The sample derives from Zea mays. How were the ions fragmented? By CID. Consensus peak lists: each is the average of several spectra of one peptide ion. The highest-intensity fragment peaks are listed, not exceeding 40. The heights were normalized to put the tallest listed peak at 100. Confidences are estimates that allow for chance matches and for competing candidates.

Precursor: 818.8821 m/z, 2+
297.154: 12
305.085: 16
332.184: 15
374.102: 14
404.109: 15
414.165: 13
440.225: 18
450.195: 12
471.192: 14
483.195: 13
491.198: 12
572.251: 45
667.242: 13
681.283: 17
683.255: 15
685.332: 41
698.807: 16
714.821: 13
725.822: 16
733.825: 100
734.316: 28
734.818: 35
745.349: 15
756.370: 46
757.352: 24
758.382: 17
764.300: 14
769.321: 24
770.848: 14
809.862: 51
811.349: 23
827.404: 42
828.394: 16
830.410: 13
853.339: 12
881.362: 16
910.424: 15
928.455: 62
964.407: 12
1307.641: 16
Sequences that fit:
1) VAC(+57.02)GSSFTAAIC(+57.02)QHK (confidence 0.99)
Explained intensity: 56% | Backbone bonds with an ion: 7 of 14 | Order not shown by the fragments: C3-F7, C12-K15
Labelled peaks:
- y4+, 572.251
- y5+, 685.332
- y6+, 756.370
- y7+, 827.404
- y8+, 928.455
- y13++, 733.825
- y14++, 769.321
- b9+, 881.362
- precursor-H2O++, 809.862
- int(C(+57.02)GS), 305.085
- y13++ 13C, 734.316
- y13++ 13C2, 734.818
- y7+ 13C, 828.394